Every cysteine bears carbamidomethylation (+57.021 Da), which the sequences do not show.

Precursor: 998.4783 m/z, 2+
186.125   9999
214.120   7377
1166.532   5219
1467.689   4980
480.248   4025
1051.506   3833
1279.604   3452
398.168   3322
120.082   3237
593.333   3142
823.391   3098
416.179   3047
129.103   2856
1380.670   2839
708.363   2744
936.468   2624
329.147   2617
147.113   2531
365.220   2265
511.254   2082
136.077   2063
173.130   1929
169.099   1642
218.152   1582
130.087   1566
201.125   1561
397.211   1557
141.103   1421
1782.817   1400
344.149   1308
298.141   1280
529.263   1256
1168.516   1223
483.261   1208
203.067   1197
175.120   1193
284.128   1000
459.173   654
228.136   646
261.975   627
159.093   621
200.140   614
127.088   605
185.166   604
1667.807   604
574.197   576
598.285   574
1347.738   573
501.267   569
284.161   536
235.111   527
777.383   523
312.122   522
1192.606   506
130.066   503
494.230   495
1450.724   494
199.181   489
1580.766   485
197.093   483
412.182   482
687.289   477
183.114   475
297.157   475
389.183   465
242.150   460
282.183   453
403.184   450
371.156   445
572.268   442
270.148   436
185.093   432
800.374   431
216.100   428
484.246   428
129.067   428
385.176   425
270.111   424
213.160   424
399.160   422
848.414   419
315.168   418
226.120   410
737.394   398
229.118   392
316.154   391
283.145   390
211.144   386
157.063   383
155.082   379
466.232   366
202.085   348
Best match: NVDSLSTLDDIDDIDFAK (confident)
Modifications: none; Formula: C85H134N20O35; Calculated mass: 1994.9320 Da; Error: +5.0 ppm; Cleavages seen: 16 of 17; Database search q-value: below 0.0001; Protein: Probable alkaline/neutral invertase B (INVB, Q9SW48); Protein positions: 18-35
Ion assignments:
147.113 y_1+
218.152 y_2+
365.220 y_3+
480.248 y_4+
593.333 y_5+
708.363 y_6+
823.391 y_7+
936.468 y_8+
1051.506 y_9+
1166.532 y_10+
1279.604 y_11+
1380.670 y_12+
1467.689 y_13+
1580.766 y_14+
1667.807 y_15+
1782.817 y_16+
214.120 b_2+
329.147 b_3+
416.179 b_4+
529.263 b_5+
129.103 y_1-H2O+
130.087 y_1-NH3+
200.140 y_2-H2O+
201.125 y_2-NH3+
197.093 b_2-NH3+
312.122 b_3-NH3+
398.168 b_4-H2O+
511.254 b_5-H2O+
598.285 b_6-H2O+
186.125 a_2+
501.267 a_5+
203.067 int DS
229.118 int LD
298.141 int DSL-H2O
316.154 int DSL
344.149 int LDD
403.184 int DSLS
459.173 int DDID
120.082 imm(F)

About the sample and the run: The sample was taken from Arabidopsis thaliana. Sample conditions: strain: Col-0; genotype: wild type; material: seedlings (cotyledons); treatment: lincomycin; time: 6 days after sowing; extract: soluble protein fraction. Protein digestion was performed with trypsin. What were the spectra measured on? Q Exactive.